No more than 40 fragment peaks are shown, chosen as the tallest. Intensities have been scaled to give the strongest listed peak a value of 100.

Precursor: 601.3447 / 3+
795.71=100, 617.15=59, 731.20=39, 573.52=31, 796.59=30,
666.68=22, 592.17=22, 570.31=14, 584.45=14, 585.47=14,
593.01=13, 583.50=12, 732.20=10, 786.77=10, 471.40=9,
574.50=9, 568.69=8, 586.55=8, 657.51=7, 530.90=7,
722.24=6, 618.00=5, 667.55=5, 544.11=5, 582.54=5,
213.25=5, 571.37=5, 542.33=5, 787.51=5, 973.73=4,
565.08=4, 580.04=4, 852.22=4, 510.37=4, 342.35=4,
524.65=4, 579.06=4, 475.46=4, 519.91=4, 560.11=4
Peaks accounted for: 213.25 -> b2; 342.35 -> b3; 471.40 -> b4; 475.46 -> y8(2+); 530.90 -> y14(3+); 560.11 -> b10(2+); 568.69 -> y15(3+); 570.31 -> b5; 571.37 -> b5 13C; 573.52 -> y10(2+); 617.15 -> y11(2+); 657.51 -> b6; 666.68 -> y12(2+); 731.20 -> y13(2+); 786.77 -> y14-18(2+); 795.71 -> y14(2+); 852.22 -> y15(2+)
Possible identities:
1. VLEEVSPVHQVTIVPR (99%)
Formula: C81H136N22O24
Calculated monoisotopic mass: 1801.0098 Da
Mass error: +1.4 ppm
Intensity explained: 63%
Cleavages seen: 8 of 15
Neutral mass: 1801.012 Da
Termini: one end was not made by the enzyme
Order not shown by the fragments: P7-V8, H9-Q10, V11-R16

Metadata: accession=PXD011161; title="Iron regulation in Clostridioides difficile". The sample was sourced from Clostridioides difficile 050-P50-2011. The study examines how Clostridioides difficile adapts to iron limitation and what role the ferric uptake regulator Fur plays, using transcriptomics, proteomics and metabolomics. Wild type and a fur mutant were grown in minimal medium with low (0.2 µM) or high (15 µM) iron and harvested in exponential phase. Sample details: material: cells (cytoplasmic proteome); genotype: wild type; treatment: high iron; dose: 15 µM iron; time: exponential growth phase; medium: Clostridium difficile minimal medium (CDMM). Digestion: trypsin. Precursors were fragmented using CID; instrument: LTQ Orbitrap Elite. Fragment masses are of low resolution, good to about 0.5 m/z.